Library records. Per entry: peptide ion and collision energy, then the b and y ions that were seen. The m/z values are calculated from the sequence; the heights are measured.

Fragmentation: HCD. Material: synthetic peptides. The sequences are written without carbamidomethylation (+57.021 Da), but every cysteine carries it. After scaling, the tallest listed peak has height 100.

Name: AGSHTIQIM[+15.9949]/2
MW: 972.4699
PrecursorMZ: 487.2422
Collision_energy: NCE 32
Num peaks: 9
129.066 3 b2
166.053 100 y1
279.137 33 y2
348.177 5 b7++
353.157 10 b4
454.204 21 b5
567.289 21 b6
695.347 44 b7
808.431 12 b8

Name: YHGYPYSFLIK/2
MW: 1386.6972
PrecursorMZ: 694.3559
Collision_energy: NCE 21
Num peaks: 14
147.113 5 y1
260.197 5 y2
301.130 86 b2
358.151 13 b3
521.214 31 b4
564.761 4 b9++
612.824 39 y10++
621.303 3 b10++
867.497 51 y7
1015.431 2 b8
1030.561 9 y8
1087.582 100 y9
1128.515 6 b9
1241.599 9 b10

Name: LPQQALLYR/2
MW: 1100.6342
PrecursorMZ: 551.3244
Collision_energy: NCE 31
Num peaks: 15
175.119 15 y1
211.144 6 b2
338.182 7 y2
339.203 1 b3
446.256 4 y7++
451.266 10 y3
467.261 2 b4
494.782 100 y8++
538.298 4 b5
564.350 8 y4
635.388 16 y5
651.382 2 b6
763.446 24 y6
891.505 23 y7
988.557 6 y8

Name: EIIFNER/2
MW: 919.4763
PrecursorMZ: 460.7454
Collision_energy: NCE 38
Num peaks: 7
175.119 92 y1
243.134 10 b2
304.162 9 y2
418.204 35 y3
565.273 100 y4
678.357 76 y5
791.441 3 y6

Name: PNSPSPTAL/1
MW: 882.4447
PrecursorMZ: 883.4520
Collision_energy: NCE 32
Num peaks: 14
203.139 3 y2
212.103 24 b2
299.135 47 b3
304.187 5 y3
396.188 8 b4
401.239 100 y4
483.220 33 b5
488.271 13 y5
580.273 3 b6
585.324 59 y6
672.356 24 y7
681.320 7 b7
752.357 13 b8
786.399 2 y8

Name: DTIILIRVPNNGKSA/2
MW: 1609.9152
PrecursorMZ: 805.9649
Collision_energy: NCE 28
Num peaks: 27
90.055 3 y1
177.087 9 y2
217.082 30 b2
305.182 54 y3
330.166 100 b3
362.203 19 y4
443.250 91 b4
476.246 27 y5
556.334 76 b5
584.844 13 y11++
641.385 23 y12++
669.418 73 b6
687.342 74 y7
697.928 19 y13++
717.925 6 b13++
748.451 14 y14++
761.441 71 b14++
786.410 17 y8
825.519 46 b7
924.588 100 b8
942.512 40 y9
1055.596 46 y10
1135.683 11 b10
1168.680 53 y11
1249.726 14 b11
1281.764 27 y12
1306.748 19 b12

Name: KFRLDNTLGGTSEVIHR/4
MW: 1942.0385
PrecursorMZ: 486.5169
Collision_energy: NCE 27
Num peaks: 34
156.593 5 y2++
175.119 25 y1
213.135 16 y3++
262.669 25 y4++
312.178 51 y2
327.190 10 y5++
330.695 12 b5++
356.865 4 y10+++
370.706 25 y6++
387.716 3 b6++
421.230 8 y7++
425.262 100 y3
438.240 23 b7++
449.741 11 y8++
478.251 93 y9++
494.782 27 b8++
523.293 7 b9++
524.330 56 y4
534.793 19 y10++
551.804 18 b10++
585.317 7 y11++
602.328 26 b11++
605.655 12 y16+++
642.339 4 y12++
645.844 21 b12++
653.373 22 y5
660.383 5 b5
710.365 52 b13++
740.405 14 y6
759.899 15 b14++
774.426 3 b6
875.473 4 b7
955.496 5 y9
988.557 1 b8